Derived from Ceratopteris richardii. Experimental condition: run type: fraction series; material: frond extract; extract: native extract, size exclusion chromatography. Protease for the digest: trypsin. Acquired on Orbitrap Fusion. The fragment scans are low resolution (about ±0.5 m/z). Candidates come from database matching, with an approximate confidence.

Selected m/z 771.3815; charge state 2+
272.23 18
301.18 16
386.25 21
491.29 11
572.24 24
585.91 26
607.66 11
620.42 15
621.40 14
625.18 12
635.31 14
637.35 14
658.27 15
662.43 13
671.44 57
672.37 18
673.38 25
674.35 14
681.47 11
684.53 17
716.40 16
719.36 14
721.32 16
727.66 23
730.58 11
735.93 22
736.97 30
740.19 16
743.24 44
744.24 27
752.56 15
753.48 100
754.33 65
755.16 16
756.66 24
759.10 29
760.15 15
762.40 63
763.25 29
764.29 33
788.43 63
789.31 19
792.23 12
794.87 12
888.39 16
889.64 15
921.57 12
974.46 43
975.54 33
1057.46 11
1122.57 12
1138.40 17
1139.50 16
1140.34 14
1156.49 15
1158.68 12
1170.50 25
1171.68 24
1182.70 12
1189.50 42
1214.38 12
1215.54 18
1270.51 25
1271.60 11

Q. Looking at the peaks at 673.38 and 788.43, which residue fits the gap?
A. A difference of 115.05 is observed; it matches aspartate (D), residue mass 115.03.

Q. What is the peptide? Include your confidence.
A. AENGPVSVDTSVNPR
Match probability: 99%

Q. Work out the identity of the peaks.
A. y2 = 272.23; y3 = 386.25; y5 = 572.24; y6 = 673.38; y7 = 788.43; y9 = 974.46; y11 = 1170.50; y11++ = 585.91; y13++ = 671.44; y14++ = 735.93; b11 = 1057.46; b12 = 1156.49; b13 = 1270.51; b7-H2O = 637.35; b12-H2O = 1138.40; p-H2O++ = 762.40; y7 iso1 = 789.31; y9 iso1 = 975.54; b13 iso1 = 1271.60

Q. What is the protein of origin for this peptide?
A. Aminotransferase class I/classII large domain-containing protein (KP509_10G015900, A0A8T2TWG8), residues 71 to 85.